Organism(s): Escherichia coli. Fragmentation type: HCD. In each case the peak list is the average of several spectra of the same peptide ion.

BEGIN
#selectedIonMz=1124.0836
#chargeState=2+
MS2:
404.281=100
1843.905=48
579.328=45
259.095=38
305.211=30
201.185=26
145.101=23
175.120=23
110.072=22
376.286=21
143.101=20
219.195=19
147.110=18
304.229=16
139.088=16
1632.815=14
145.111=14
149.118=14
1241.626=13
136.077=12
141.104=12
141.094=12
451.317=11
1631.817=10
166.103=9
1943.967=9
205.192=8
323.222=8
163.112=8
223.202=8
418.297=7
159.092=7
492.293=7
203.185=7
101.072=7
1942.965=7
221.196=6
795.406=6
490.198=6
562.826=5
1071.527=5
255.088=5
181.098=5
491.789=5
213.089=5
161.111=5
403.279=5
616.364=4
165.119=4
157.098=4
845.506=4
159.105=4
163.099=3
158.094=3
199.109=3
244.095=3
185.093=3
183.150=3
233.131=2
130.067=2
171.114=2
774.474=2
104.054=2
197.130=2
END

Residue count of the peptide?
Residues: 17.

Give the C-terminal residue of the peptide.
R = arginine.

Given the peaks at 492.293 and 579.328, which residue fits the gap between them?
Gap of 87.035 observed, consistent with residue mass 87.032 for serine (S).

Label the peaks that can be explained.
immonium Y = 136.077, y1-17 = 158.094, y1 = 175.120, tag ion = 305.211, a1 = 376.286, b1 = 404.281, internal-PDNY = 490.198, y4 = 492.293, y5 = 579.328, b3 = 616.364, y7 = 795.406, y9 = 1071.527, y11 = 1241.626, y14 = 1631.817, y14 isotope = 1632.815, y16 = 1843.905, b15-17 = 1942.965, b15-17 isotope = 1943.967

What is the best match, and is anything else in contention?
[+304.2054]-VPDNYIGLFETDSGFLR
Assignment confidence: 0.99
Runners-up: none